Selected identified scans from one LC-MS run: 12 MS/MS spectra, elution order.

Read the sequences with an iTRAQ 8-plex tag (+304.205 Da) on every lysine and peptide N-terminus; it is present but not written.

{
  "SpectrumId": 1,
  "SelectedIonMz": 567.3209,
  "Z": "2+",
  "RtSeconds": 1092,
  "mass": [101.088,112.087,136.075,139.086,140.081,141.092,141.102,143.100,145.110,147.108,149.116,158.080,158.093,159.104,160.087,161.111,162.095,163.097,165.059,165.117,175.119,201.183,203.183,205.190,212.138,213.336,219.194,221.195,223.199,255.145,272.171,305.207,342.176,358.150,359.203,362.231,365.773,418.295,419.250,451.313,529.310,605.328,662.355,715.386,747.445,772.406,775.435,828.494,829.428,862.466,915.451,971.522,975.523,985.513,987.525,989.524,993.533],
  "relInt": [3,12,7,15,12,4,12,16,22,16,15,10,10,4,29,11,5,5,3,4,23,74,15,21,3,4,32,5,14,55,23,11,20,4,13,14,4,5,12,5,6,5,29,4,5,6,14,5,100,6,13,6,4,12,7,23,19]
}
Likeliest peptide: GGWGISPR (secure, 99%)
PTMs: only the fixed ones
Chemical formula: C44[13C]7H80N15[15N]O13
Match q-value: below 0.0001
Peak assignments: immonium R-NH3 (112.09); y1-NH3+ (158.09); y1+ (175.12); y2-NH3+ (255.15); y2+ (272.17); y3-NH3+ (342.18); y3+ (359.20); b1+ (362.23); b2+ (419.25); y5+ (529.31); b3+ (605.33); b4+ (662.36); y6+ (715.39); a5+ (747.45); y7+ (772.41); b5+ (775.44); b6+ (862.47)

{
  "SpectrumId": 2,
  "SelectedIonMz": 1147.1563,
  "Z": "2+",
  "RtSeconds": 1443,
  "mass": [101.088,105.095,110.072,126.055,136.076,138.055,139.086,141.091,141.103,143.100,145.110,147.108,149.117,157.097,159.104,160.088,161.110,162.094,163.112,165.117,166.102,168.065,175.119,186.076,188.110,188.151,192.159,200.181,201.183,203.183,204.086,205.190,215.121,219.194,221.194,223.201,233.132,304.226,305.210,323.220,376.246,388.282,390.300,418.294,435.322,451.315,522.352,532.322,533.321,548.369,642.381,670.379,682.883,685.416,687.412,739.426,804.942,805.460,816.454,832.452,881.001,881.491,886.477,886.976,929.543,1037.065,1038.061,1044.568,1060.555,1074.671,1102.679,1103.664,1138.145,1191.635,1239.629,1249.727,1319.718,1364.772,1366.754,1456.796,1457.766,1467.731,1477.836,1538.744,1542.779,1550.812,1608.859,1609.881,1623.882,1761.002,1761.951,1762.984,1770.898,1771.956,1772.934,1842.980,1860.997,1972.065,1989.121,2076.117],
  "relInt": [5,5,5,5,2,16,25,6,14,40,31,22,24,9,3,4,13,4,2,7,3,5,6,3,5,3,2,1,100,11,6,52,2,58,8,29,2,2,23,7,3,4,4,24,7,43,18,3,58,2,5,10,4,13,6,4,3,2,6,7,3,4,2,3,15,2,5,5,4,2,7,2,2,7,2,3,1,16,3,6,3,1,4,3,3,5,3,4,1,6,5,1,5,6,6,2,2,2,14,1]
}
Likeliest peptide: LDHKFDLMYAK (secure, 99%)
PTMs: only the fixed ones
Chemical formula: C85[13C]21H169N24[15N]3O26S
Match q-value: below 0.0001
Peak assignments: immonium H (110.07); immonium Y (136.08); tag ion (305.21); a1+ (390.30); b1+ (418.29); y1+ (451.32); y2+ (522.35); b2+ (533.32); a3+ (642.38); b3+ (670.38); b6++ (682.88); y3+ (685.42); b7++ (739.43); b8++ (804.94); y4+ (816.45); int. DHKF (832.45); y9++ (881.00); b9++ (886.48); b9++ isotope (886.98); y5+ (929.54); y6+ (1044.57); b4+ (1102.68); precursor-H2O++ (1138.15); y7+ (1191.64); b5+ (1249.73); b6+ (1364.77); b7+ (1477.84); y9+ (1761.00); b9+ (1771.96); b10+ (1842.98)

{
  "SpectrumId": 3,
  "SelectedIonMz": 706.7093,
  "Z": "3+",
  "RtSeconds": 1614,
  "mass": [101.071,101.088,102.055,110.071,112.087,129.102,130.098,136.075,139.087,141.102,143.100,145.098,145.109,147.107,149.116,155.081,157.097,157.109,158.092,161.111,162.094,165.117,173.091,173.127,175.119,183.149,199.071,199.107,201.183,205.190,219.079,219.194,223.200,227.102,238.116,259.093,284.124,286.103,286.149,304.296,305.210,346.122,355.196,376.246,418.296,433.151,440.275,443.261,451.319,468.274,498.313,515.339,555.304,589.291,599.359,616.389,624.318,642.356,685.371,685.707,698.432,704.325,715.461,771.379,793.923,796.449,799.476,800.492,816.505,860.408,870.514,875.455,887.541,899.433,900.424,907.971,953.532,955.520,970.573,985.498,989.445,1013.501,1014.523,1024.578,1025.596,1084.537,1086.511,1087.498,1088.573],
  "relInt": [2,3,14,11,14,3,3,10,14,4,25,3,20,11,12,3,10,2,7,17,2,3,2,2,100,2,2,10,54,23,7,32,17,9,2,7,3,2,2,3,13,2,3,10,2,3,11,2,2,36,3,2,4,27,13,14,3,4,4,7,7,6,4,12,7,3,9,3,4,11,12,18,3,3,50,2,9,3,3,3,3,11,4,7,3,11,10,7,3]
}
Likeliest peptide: YSSEEIAM[+15.9949]ATVTALRR (secure, 99%)
PTMs: oxidation on M8
Chemical formula: C83[13C]7H152N25[15N]O30S
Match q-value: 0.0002
Peak assignments: immonium E (102.06); immonium R-NH3 (112.09); immonium Y (136.08); y1-H2O+ (157.11); y1-NH3+ (158.09); y1+ (175.12); tag ion (305.21); int. SEE (346.12); a1+ (440.28); b1+ (468.27); y4-NH3+ (498.31); y4+ (515.34); b2+ (555.30); y5-NH3+ (599.36); y5+ (616.39); b3-H2O+ (624.32); precursor-CH4SO+++ (685.37); precursor-CH4SO+++ isotope (685.71); y6-NH3+ (698.43); y6+ (715.46); b4+ (771.38); y7-NH3+ (799.48); y7+ (816.51); y8-NH3+ (870.51); y8+ (887.54); b5+ (900.42); y9-CH4SO+ (970.57); b6+ (1013.50); b7+ (1084.54); y10-NH3+ (1088.57)

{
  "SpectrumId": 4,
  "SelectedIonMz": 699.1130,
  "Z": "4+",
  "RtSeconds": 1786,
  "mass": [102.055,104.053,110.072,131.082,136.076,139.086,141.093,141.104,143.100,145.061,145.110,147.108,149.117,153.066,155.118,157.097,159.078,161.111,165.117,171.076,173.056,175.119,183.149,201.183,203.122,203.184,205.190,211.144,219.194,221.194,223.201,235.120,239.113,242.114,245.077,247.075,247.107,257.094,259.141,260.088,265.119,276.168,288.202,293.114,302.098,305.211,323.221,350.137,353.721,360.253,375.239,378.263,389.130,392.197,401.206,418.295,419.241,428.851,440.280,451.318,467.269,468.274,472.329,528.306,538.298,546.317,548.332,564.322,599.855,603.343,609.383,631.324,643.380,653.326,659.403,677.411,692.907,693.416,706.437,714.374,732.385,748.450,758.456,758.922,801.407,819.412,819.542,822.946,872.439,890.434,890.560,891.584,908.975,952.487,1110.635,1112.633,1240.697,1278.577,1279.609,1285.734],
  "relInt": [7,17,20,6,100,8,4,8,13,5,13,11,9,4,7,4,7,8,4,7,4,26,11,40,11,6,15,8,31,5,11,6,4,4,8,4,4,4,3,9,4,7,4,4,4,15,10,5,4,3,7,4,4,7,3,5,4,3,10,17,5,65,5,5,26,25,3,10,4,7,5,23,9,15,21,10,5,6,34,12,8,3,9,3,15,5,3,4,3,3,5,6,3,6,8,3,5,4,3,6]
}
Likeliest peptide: YYTSASGDEMVSLKDYVTR (secure, 99%)
PTMs: only the fixed ones
Chemical formula: C109[13C]14H193N29[15N]2O40S
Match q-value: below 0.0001
Peak assignments: immonium E (102.06); immonium M (104.05); immonium Y (136.08); y1+ (175.12); y2-NH3+ (259.14); int. SGD (260.09); y2+ (276.17); int. GDE (302.10); tag ion (305.21); y3+ (375.24); int. SGDE (389.13); a1+ (440.28); b1+ (468.27); y4+ (538.30); y7++ (599.86); a2+ (603.34); y8++ (643.38); y5+ (653.33); y9++ (692.91); b3-H2O+ (714.37); b3+ (732.39); int. SLKD (748.45); b4-H2O+ (801.41); b4+ (819.41); y11++ (822.95); b5-H2O+ (872.44); y13++ (908.98); y14++ (952.49); b9+ (1278.58); y8+ (1285.73)

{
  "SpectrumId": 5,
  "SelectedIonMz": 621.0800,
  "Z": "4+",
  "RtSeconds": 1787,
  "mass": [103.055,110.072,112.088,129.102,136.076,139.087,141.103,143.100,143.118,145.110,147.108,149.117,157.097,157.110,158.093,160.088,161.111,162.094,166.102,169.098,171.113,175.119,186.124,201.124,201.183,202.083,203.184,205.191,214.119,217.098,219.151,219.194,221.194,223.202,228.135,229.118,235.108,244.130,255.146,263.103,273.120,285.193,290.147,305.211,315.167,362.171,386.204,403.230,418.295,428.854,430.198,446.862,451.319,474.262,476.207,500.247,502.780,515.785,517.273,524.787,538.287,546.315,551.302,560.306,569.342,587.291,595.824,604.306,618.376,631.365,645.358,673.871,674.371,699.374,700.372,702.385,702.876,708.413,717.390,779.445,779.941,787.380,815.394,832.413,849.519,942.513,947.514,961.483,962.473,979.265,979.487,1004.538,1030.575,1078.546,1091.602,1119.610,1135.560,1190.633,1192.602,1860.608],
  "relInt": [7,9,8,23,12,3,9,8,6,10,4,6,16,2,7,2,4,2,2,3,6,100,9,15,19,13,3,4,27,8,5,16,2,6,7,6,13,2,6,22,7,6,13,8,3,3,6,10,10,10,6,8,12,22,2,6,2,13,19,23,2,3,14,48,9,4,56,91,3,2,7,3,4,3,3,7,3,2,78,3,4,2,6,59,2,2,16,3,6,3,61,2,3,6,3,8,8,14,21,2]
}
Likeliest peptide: RGTGGVDTAAVGGVFDISNLDR (secure, 99%)
PTMs: only the fixed ones
Chemical formula: C98[13C]7H173N32[15N]O36
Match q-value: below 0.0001
Peak assignments: immonium R-NH3 (112.09); int. GV-CO (129.10); int. AV-CO (143.12); int. GV (157.10); y1-H2O+ (157.11); y1-NH3+ (158.09); int. AV (171.11); y1+ (175.12); int. IS (201.12); int. SN (202.08); int. GGV (214.12); int. NL (228.14); int. DI (229.12); int. FD-CO (235.11); int. TAA (244.13); int. FD (263.10); y2-NH3+ (273.12); y2+ (290.15); tag ion (305.21); int. ISN (315.17); int. VFD (362.17); y3-NH3+ (386.20); y3+ (403.23); b7++ (474.26); y4-NH3+ (500.25); b8-H2O++ (515.79); y4+ (517.27); b8++ (524.79); b9-H2O++ (551.30); b9++ (560.31); b10++ (595.82); y5+ (604.31); b11++ (645.36); b12++ (673.87); b12++ isotope (674.37); y6-H2O+ (699.37); y6-NH3+ (700.37); b13++ (702.39); y6+ (717.39); y7-NH3+ (815.39); y7+ (832.41); b7+ (947.51); y8-H2O+ (961.48); y8-NH3+ (962.47); y8+ (979.49); b8-H2O+ (1030.58); y9+ (1078.55); b9+ (1119.61); y10+ (1135.56); b10+ (1190.63); y11+ (1192.60)

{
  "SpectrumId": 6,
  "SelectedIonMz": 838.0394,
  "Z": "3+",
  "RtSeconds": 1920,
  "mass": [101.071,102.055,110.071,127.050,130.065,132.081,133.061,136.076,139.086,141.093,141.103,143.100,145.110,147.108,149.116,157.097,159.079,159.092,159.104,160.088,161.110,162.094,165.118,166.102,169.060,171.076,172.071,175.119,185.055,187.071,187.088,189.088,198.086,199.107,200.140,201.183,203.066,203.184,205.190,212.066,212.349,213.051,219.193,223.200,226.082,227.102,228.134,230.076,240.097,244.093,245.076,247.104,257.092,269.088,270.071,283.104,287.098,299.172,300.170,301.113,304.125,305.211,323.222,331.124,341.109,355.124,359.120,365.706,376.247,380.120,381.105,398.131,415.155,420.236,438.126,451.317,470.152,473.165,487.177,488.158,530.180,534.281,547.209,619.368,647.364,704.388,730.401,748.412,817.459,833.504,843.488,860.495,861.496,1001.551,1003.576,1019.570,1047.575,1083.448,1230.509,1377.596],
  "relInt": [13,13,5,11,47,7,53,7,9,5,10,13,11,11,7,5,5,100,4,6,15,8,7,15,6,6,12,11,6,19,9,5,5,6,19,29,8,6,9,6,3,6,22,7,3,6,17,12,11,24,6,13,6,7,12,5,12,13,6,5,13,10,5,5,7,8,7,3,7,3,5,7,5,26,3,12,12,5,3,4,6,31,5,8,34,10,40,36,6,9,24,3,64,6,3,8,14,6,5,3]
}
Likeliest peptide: DNLTLWTSDQQDDEGGEGNN (secure, 99%)
PTMs: only the fixed ones
Chemical formula: C95[13C]7H154N29[15N]O44
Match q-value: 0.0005
Peak assignments: immonium Q (101.07); immonium E (102.06); y1+ (133.06); immonium W (159.09); int. EG-H2O (169.06); int. TS-H2O (171.08); int. GN (172.07); int. SD-H2O (185.06); int. EG (187.07); int. TS (189.09); int. NL-CO (200.14); int. SD (203.07); int. NL (228.13); y2-NH3+ (230.08); int. DQ (244.09); int. DE (245.08); y2+ (247.10); int. EGN-H2O (283.10); y3-NH3+ (287.10); int. LW (300.17); int. EGN (301.11); y3+ (304.13); tag ion (305.21); int. SDQ (331.12); int. QDD (359.12); y4-H2O+ (415.16); b1+ (420.24); y5-NH3+ (473.17); int. DQQD (487.18); int. QDDE (488.16); y6-NH3+ (530.18); b2+ (534.28); y6+ (547.21); a3+ (619.37); b3+ (647.36); b4-H2O+ (730.40); b4+ (748.41); a5+ (833.50); b5-H2O+ (843.49); b5+ (861.50); b6+ (1047.58)

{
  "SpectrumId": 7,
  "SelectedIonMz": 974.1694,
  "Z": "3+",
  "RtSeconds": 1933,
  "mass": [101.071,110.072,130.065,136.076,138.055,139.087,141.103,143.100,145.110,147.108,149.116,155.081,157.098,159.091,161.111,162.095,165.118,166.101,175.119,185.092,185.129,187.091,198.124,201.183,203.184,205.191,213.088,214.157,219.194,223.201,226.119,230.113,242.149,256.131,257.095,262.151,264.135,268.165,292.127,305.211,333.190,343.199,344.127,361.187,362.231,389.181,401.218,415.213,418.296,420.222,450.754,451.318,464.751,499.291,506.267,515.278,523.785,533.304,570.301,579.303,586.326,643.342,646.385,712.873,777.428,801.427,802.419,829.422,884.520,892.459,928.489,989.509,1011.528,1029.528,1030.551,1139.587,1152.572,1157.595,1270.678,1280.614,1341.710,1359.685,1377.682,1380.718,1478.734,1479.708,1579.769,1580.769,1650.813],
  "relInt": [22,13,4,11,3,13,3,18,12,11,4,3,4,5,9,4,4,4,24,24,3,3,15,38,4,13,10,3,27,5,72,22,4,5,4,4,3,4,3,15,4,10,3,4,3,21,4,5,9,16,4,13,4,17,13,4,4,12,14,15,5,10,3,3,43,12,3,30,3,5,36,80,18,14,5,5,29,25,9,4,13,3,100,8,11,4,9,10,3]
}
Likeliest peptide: GHSGWVTQIATTPQYPDMILSASR (secure, 99%)
PTMs: only the fixed ones
Chemical formula: C122[13C]7H202N35[15N]O39S
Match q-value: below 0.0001
Peak assignments: immonium Q (101.07); immonium H (110.07); immonium Y (136.08); immonium W (159.09); y1+ (175.12); int. PD-CO (185.09); int. IA (185.13); int. PQ-CO (198.12); int. PD (213.09); int. PQ (226.12); int. TQ (230.11); int. QI (242.15); y2+ (262.15); int. QY-CO (264.14); int. QY (292.13); tag ion (305.21); y3+ (333.19); int. TQI (343.20); int. PDM (344.13); b1+ (362.23); int. PQY (389.18); b5++ (415.21); y4+ (420.22); b6++ (464.75); b2+ (499.29); b7-H2O++ (506.27); b7++ (515.28); y5+ (533.30); b8-H2O++ (570.30); b8++ (579.30); b3+ (586.33); b4+ (643.34); y6+ (646.39); b11-H2O++ (712.87); y7+ (777.43); a5+ (801.43); b5+ (829.42); y8+ (892.46); b6+ (928.49); y9+ (989.51); b7-H2O+ (1011.53); b7+ (1029.53); y20++ (1139.59); y10+ (1152.57); b8+ (1157.60); b9+ (1270.68); y11+ (1280.61); b10+ (1341.71); y12-H2O+ (1359.69); y12+ (1377.68); y13+ (1478.73); y14+ (1579.77); y14+ isotope (1580.77); y15+ (1650.81)

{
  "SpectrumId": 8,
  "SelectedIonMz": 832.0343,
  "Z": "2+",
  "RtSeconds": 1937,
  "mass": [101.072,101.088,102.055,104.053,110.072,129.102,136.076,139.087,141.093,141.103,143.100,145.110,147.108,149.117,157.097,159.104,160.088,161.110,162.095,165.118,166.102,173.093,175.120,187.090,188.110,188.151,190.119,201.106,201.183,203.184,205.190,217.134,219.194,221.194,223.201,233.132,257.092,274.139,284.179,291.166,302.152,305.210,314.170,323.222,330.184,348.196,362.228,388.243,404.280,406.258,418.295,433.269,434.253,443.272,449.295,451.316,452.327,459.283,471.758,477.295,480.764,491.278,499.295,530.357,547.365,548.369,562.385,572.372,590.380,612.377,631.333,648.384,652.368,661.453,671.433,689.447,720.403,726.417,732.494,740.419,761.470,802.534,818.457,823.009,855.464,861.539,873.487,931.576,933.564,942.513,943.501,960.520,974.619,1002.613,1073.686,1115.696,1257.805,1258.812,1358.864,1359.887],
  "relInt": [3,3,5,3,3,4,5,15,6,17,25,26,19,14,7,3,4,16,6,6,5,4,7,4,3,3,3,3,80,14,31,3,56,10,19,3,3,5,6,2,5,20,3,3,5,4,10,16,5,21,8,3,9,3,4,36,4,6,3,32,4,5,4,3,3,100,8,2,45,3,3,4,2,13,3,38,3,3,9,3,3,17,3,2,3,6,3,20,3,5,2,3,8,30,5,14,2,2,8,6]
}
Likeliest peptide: TALVLEALPK (secure, 99%)
PTMs: only the fixed ones
Chemical formula: C63[13C]14H135N17[15N]2O20
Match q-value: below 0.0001
Peak assignments: immonium E (102.06); tag ion (305.21); int. LEA (314.17); b1+ (406.26); a2+ (449.30); y1+ (451.32); b2-H2O+ (459.28); b2+ (477.30); y2-H2O+ (530.36); y2+ (548.37); a3+ (562.39); b3-H2O+ (572.37); b3+ (590.38); y3+ (661.45); b4-H2O+ (671.43); b4+ (689.45); y4+ (732.49); b5+ (802.53); y5+ (861.54); b6+ (931.58); y6+ (974.62); b7+ (1002.61); y7+ (1073.69); b8+ (1115.70); y9+ (1257.81); y9+ isotope (1258.81)

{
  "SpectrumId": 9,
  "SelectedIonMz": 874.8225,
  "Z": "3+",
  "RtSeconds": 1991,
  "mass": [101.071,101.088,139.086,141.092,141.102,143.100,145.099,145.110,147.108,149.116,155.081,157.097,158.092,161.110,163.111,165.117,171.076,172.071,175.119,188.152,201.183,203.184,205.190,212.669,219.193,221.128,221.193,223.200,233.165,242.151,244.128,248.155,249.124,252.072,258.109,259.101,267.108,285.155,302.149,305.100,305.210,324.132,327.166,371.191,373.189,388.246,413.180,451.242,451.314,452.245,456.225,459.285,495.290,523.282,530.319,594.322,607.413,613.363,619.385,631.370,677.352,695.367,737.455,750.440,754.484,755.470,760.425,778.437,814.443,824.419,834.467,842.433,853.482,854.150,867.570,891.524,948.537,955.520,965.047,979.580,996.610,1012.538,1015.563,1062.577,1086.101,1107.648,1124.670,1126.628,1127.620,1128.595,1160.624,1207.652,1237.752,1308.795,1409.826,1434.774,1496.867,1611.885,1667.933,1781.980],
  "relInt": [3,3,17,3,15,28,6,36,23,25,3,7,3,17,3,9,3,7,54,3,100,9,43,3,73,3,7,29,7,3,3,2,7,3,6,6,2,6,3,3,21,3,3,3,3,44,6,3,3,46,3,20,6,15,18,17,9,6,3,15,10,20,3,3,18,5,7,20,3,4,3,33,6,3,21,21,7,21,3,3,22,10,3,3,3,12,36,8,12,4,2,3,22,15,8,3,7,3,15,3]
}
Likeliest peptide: M[+15.9949]AATFIGNSTAIQELFKR (secure, 99%)
PTMs: oxidation on M1
Chemical formula: C103[13C]14H192N30[15N]2O33S
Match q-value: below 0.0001
Peak assignments: immonium Q (101.07); y1-NH3+ (158.09); y1+ (175.12); int. AAT (244.13); int. GNS (259.10); int. IGN (285.16); tag ion (305.21); int. IQE (371.19); b1+ (452.25); b2-CH4SO+ (459.29); a2+ (495.29); b2+ (523.28); b3-CH4SO+ (530.32); b3+ (594.32); y2+ (607.41); y7++ (619.39); b4-CH4SO+ (631.37); b4-H2O+ (677.35); b4+ (695.37); y3-NH3+ (737.46); y3+ (754.48); b5-CH4SO+ (778.44); a5+ (814.44); b5-H2O+ (824.42); y12++ (834.47); b5+ (842.43); precursor-CH4SO+++ (853.48); y4+ (867.57); b6-CH4SO+ (891.52); b7-CH4SO+ (948.54); b6+ (955.52); y5-NH3+ (979.58); y5+ (996.61); b7+ (1012.54); y17++ (1086.10); y6-NH3+ (1107.65); y6+ (1124.67); y7+ (1237.75); y8+ (1308.80); y9+ (1409.83); b12-CH4SO+ (1434.77); y10+ (1496.87); y12+ (1667.93)

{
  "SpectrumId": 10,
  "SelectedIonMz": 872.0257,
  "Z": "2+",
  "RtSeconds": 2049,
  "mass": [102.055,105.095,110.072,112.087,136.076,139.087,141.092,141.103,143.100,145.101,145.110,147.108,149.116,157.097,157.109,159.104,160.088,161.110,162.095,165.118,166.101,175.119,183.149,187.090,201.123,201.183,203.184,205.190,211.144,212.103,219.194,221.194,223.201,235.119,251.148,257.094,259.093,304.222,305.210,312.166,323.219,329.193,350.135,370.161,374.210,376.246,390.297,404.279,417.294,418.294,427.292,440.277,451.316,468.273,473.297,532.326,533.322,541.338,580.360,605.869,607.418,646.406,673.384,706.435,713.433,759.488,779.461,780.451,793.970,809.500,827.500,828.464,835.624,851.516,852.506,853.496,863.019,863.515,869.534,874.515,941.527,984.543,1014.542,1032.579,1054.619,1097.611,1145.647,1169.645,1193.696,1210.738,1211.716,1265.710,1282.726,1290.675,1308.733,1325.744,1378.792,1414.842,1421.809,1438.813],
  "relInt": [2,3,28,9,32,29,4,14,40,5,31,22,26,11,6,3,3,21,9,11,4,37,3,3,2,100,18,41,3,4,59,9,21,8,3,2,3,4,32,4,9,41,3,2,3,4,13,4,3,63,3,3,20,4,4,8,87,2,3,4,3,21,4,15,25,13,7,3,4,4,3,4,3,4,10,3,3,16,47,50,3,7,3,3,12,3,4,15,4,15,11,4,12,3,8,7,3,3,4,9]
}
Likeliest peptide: IDILDSALLRPGR (secure, 99%)
PTMs: only the fixed ones
Chemical formula: C70[13C]7H135N22[15N]O22
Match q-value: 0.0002
Peak assignments: immonium R-NH3 (112.09); y1-H2O+ (157.11); y1+ (175.12); tag ion (305.21); y3-NH3+ (312.17); y3+ (329.19); a1+ (390.30); b1+ (418.29); y4-NH3+ (468.27); b2+ (533.32); y11++ (605.87); b3+ (646.41); b4+ (759.49); y8-H2O+ (851.52); y8-NH3+ (852.51); precursor-H2O++ (863.02); precursor-NH3++ (863.52); y8+ (869.53); b5+ (874.52); y9+ (984.54); b7+ (1032.58); y11-NH3+ (1193.70); y11+ (1210.74); y12-NH3+ (1308.73); y12+ (1325.74); b10+ (1414.84)

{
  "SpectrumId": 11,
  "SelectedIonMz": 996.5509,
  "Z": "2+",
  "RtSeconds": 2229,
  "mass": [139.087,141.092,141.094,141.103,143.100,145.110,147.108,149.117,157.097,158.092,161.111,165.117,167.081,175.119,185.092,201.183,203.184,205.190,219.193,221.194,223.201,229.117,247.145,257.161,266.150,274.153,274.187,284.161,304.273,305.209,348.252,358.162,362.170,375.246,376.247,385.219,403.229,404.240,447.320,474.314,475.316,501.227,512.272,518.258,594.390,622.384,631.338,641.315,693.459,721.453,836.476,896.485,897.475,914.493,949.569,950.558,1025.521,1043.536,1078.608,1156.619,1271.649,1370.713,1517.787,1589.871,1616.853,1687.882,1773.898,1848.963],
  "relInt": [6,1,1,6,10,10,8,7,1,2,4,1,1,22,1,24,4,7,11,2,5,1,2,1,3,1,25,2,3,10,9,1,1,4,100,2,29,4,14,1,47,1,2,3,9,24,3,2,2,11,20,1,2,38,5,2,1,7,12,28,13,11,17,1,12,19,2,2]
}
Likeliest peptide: AVFVDLEPSVIDEVR (secure, 99%)
PTMs: only the fixed ones
Chemical formula: C83[13C]7H146N21[15N]O28
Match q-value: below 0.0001
Peak assignments: int. PS-CO (157.10); y1-NH3+ (158.09); int. PS-H2O (167.08); y1+ (175.12); int. PS (185.09); int. DL (229.12); int. VF (247.15); y2-NH3+ (257.16); int. PSV-H2O (266.15); y2+ (274.19); int. PSV (284.16); tag ion (305.21); a1+ (348.25); int. DLE (358.16); int. FVD (362.17); b1+ (376.25); y3-H2O+ (385.22); y3+ (403.23); a2+ (447.32); b2+ (475.32); y4-NH3+ (501.23); int. PSVID (512.27); y4+ (518.26); a3+ (594.39); b3+ (622.38); y5+ (631.34); int. PSVIDE (641.32); a4+ (693.46); b4+ (721.45); b5+ (836.48); y8-H2O+ (896.49); y8-NH3+ (897.48); y8+ (914.49); b6+ (949.57); y9-H2O+ (1025.52); y9+ (1043.54); b7+ (1078.61); y10+ (1156.62); y11+ (1271.65); y12+ (1370.71); y13+ (1517.79); b12+ (1589.87); y14+ (1616.85)

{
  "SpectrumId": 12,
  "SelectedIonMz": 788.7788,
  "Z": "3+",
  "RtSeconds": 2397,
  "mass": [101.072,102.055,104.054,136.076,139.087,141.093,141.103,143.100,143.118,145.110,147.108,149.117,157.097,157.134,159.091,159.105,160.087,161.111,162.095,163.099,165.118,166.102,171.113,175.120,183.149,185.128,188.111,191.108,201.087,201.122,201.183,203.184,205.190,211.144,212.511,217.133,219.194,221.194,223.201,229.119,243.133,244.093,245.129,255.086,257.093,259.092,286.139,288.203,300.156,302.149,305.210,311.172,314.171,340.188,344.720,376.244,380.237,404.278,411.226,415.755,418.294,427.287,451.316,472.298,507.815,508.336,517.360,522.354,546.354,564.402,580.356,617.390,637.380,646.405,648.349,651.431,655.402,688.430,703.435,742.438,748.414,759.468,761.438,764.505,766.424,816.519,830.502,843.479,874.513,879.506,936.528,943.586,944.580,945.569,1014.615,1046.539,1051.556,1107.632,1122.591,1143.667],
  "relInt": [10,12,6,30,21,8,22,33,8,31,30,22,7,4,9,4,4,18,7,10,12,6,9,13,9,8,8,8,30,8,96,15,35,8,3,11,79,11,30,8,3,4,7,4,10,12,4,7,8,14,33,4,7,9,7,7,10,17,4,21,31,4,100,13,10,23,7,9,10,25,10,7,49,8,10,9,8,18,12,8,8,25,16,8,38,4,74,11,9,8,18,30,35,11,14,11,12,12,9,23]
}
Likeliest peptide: VLEGIQYPFGITSFGK (probable, 90%)
PTMs: only the fixed ones
Chemical formula: C98[13C]14H174N24[15N]2O29
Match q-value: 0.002
Peak assignments: immonium Q (101.07); immonium E (102.06); immonium Y (136.08); tag ion (305.21); b1+ (404.28); y1+ (451.32); y2+ (508.34); b2+ (517.36); b3+ (646.41); y3+ (655.40); b4+ (703.44); y4+ (742.44); y11-NH3++ (766.42); b5+ (816.52); y5+ (843.48); b6+ (944.58); b7+ (1107.63)
Likely interfering peptide: LQAAAALAEVANGIEGEK [z=3] - b2+ (546.35); y2+ (580.36); b3+ (617.39); y3+ (637.38); b4+ (688.43); b5+ (759.47); b6+ (830.50); y5+ (879.51); y6+ (936.53); b7+ (943.59); b8+ (1014.62); b9+ (1143.67)

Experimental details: Source species: Acanthochromis polyacanthus. Sample details: material: whole brain; time: juvenile, 5 weeks old; extract: protein, tryptic peptides, SCX fractionated; mixed channels: control and elevated CO2 (short-term, long-term, inter-generational) for sensitive and tolerant parental phenotypes. Protease used: trypsin. Instrument for these spectra: Q Exactive HF.